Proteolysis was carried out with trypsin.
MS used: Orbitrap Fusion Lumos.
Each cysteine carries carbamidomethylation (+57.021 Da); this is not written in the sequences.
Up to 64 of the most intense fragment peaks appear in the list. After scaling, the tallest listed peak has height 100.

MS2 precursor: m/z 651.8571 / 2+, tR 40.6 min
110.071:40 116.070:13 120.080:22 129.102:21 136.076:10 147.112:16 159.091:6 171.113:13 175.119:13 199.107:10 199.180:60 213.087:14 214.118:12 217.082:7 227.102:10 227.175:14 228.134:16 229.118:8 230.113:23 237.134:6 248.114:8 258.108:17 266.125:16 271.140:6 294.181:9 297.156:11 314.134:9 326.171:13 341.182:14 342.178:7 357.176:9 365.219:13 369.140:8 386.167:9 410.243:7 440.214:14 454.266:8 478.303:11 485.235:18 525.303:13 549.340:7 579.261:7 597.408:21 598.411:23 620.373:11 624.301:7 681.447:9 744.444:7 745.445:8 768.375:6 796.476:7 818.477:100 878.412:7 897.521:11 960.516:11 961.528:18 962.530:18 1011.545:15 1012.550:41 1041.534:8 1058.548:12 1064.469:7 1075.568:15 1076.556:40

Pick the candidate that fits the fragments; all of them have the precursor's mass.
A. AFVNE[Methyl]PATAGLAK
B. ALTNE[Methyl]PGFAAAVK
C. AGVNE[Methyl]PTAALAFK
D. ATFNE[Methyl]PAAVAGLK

The answer is AGVNE[Methyl]PTAALAFK, option C.

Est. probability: 0.90
Marked peaks:
- y8, 818.48
- imm(F), 120.08
- y1-H2O, 129.10
- b5, 485.24
- y9 isotope, 962.53
- y9, 961.53
- y1, 147.11
- b3, 228.13
- y10, 1075.57
- internal-PTAA, 341.18
- y3, 365.22
- internal-PTAALA, 525.30
- y10-NH3, 1058.55
- y4, 478.30
- y6, 620.37
- y2, 294.18
- internal-VNE[Methyl], 357.18
- internal-PTAAL, 454.27
- b4, 342.18
- y5, 549.34
- internal-GVN, 271.14